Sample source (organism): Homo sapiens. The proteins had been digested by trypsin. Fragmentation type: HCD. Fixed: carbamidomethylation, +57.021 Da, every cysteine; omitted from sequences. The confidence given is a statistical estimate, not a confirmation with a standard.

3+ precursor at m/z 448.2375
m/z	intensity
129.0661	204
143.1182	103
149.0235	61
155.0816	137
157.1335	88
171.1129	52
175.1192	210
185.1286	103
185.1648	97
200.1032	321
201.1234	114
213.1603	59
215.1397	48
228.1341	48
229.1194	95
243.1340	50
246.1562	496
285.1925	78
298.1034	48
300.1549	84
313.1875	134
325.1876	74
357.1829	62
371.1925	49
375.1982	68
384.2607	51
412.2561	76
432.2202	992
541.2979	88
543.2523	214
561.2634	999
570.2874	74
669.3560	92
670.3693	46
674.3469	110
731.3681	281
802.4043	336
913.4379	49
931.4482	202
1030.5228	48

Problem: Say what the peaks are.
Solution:
175.1192 y1 +R
246.1562 y2 +A
375.1982 y3 +E
432.2202 y4 +G
561.2634 y5 +E
674.3469 y6 +L
731.3681 y7 +G
802.4043 y8 +A
931.4482 y9 +E
1030.5228 y10 +V
129.0661 b2 +GA
200.1032 b3 +A
313.1875 b4 +L
412.2561 b5 +V
541.2979 b6 +E
669.3560 b8 +AG
543.2523 y5-H2O
913.4379 y9-H2O
285.1925 a4
384.2607 a5
143.1182 int. GL-CO
157.1335 int. AL-CO
171.1129 int. GL
185.1286 int. AL
185.1648 int. LV-CO
201.1234 int. VE-CO
213.1603 int. LV
215.1397 int. LE-CO
229.1194 int. VE
243.1340 int. LE
300.1549 int. VEA
371.1925 int. EAGL

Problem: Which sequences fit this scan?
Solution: {"GAALVEAGLEGEAR": "99%"}

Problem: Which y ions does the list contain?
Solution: y1, y2, y3, y4, y5, y6, y7, y8, y9 and y10.

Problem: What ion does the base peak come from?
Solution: The ion observed at m/z 561.2634 is y5. It represents the last 5 residues (EGEAR), charge 1+.

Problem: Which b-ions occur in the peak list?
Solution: b2, b3, b4, b5, b6 and b8.

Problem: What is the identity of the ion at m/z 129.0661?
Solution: m/z 129.0661 is identified as b2, representing the first 2 residues (GA), charge 1+.